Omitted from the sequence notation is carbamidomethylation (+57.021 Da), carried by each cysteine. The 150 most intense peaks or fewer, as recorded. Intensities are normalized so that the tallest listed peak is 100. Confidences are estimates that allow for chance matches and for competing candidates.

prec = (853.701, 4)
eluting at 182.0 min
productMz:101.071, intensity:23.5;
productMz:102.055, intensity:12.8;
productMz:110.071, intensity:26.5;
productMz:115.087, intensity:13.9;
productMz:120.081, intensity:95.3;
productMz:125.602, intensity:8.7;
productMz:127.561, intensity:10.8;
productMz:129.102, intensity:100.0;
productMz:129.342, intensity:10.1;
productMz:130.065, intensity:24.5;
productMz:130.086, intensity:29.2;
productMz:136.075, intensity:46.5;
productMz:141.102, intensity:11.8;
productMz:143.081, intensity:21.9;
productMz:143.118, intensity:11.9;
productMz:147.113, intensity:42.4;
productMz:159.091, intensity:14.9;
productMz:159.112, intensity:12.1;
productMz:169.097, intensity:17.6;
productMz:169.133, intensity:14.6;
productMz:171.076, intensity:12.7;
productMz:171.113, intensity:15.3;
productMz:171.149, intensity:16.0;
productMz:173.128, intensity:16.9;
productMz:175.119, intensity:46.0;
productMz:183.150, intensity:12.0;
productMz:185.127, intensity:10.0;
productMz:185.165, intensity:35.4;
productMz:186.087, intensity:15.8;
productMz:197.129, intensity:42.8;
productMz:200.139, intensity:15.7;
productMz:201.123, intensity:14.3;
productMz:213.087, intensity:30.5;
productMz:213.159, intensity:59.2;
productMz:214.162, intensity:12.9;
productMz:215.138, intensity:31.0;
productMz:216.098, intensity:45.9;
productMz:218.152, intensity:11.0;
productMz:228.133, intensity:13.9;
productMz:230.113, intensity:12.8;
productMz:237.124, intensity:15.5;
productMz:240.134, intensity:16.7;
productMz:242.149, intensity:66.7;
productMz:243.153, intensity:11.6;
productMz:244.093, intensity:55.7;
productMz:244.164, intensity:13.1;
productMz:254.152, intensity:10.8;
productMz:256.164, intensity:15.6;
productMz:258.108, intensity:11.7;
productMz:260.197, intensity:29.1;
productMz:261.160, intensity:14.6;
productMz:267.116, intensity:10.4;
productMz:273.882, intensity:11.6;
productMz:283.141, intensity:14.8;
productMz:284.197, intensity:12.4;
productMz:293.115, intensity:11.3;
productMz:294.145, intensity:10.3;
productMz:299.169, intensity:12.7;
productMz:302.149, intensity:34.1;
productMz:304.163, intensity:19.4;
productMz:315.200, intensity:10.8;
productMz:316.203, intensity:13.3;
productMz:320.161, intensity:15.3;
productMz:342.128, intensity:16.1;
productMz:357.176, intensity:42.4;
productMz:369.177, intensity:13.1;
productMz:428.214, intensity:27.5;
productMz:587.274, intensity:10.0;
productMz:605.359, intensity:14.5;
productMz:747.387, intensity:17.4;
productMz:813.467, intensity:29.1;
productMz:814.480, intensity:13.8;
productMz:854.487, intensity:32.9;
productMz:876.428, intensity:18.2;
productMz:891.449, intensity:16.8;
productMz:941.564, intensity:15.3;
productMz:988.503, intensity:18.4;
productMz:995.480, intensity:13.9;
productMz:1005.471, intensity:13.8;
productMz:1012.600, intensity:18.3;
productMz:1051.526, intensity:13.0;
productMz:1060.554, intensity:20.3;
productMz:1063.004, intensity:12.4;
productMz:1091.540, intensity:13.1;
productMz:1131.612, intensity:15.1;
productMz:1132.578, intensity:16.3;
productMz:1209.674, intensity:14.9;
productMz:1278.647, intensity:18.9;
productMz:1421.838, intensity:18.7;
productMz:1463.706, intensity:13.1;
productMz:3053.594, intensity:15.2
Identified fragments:
147.11,y1
260.20,y2
813.47,y7
941.56,y8
1012.60,y9
143.08,b2
242.15,b3
995.48,b10
1051.53,b30+++
129.10,y1-H2O
130.09,y1-NH3
115.09,a2
284.20,internal-AVI
302.15,internal-TAF-H2O
320.16,internal-TAF
342.13,internal-PDE
102.06,E immonium
110.07,H immonium
120.08,F immonium
136.08,Y immonium
243.15,b3 13C
Suggested sequence: AAVIYEHGGPGSIKYETAFPDPVAKPDEVILK (probable, 90%)
Mods: none
Chemical formula: C158H243N37O47
Explained intensity: 34%
Cleavages seen: 8 of 31
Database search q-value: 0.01
Protein match: Chlorophyll synthesis pathway protein BchC (L490_0932, A0ABR4RH52)
Protein positions: 3-34
Protein's organism: Bordetella bronchiseptica
Residues the ladder does not order: I4-P10, G11-V23, P26-I30

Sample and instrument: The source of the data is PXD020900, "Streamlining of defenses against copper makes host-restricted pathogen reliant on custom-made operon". The biological material was derived from Bordetella bronchiseptica. The sample: material: cells; medium: Stainer-Scholte medium. Digestion was done with trypsin. Recorded on Q Exactive.